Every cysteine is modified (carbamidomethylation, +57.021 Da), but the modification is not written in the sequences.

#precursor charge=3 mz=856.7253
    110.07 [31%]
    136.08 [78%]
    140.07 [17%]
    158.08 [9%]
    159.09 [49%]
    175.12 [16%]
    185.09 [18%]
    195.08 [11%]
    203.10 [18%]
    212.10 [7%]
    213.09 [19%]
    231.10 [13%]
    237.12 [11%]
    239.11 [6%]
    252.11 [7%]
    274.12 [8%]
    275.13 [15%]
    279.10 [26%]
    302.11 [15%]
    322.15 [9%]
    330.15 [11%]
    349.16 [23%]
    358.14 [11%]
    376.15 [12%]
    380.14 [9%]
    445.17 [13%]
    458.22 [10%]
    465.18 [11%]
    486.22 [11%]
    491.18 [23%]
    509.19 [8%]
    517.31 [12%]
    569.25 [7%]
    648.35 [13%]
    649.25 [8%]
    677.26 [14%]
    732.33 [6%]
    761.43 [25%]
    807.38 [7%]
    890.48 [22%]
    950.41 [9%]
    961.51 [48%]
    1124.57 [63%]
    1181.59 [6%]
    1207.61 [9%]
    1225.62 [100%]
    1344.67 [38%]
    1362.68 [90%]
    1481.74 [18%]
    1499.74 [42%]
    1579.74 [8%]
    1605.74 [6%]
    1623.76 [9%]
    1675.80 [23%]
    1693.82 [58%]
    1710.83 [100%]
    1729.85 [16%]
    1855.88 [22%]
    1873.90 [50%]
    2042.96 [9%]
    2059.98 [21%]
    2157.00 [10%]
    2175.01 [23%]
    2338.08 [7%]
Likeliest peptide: ETYDWYPNHHTYAELMQTLR (confidence 99%)
Mods: none
Theoretical neutral mass: 2567.1540 Da
Mass error: +0.0 ppm
Share of listed intensity explained: 84%
Cleavages seen: 15 of 19
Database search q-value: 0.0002
Stretches of unproven order: E1-T2, P7-N8, Q17-L19
Peak labels: [(110.07, "imm. H"), (136.08, "imm. Y"), (159.09, "imm. W"), (175.12, "y1"), (203.10, "a2"), (212.10, "int. PN"), (213.09, "b2-H2O"), (231.10, "b2"), (239.11, "int. HT"), (252.11, "int. NH"), (274.12, "int. DW-CO"), (275.13, "int. HH"), (279.10, "int. YD"), (302.11, "int. DW"), (349.16, "int. PNH"), (376.15, "b3-H2O"), (380.14, "int. TYD"), (465.18, "int. YDW"), (486.22, "int. PNHH"), (491.18, "b4-H2O"), (509.19, "b4"), (517.31, "y4"), (648.35, "y5"), (677.26, "b5-H2O"), (761.43, "y6"), (890.48, "y7"), (961.51, "y8"), (1124.57, "y9"), (1207.61, "y10-H2O"), (1225.62, "y10"), (1344.67, "y11-H2O"), (1362.68, "y11"), (1481.74, "y12-H2O"), (1499.74, "y12"), (1693.82, "y14-NH3"), (1710.83, "y14"), (1855.88, "y15-H2O"), (1873.90, "y15"), (2042.96, "y16-NH3"), (2059.98, "y16"), (2157.00, "y17-H2O"), (2175.01, "y17"), (2338.08, "y18")]

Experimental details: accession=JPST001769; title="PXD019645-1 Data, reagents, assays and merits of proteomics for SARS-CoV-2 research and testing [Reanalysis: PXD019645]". The protein sample was treated with trypsin for digestion. The instrument was Orbitrap Fusion Lumos.